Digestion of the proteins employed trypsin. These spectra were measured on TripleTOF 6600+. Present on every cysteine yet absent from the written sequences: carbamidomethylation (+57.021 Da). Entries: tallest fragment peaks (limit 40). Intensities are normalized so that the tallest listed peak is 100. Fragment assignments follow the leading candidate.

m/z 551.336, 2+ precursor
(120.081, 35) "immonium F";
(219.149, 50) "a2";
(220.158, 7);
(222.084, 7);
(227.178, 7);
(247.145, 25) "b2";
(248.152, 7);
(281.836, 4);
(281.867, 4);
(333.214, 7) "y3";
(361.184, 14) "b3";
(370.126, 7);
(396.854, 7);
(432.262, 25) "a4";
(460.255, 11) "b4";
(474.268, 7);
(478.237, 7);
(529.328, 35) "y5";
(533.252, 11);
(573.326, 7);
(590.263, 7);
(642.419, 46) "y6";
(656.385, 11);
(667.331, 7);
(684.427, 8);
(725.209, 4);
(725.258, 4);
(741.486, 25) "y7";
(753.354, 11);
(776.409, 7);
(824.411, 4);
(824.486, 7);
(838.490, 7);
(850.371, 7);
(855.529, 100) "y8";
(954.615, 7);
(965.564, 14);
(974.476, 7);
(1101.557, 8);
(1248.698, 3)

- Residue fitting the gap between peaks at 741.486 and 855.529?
  The step is 114.043; asparagine (N) has residue mass 114.043 and matches it.

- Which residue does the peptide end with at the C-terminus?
  The residue is lysine (K).

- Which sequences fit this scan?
  FVNVIPVVSK
Reliability: 0.99

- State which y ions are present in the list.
  y3, y5, y6, y7 and y8.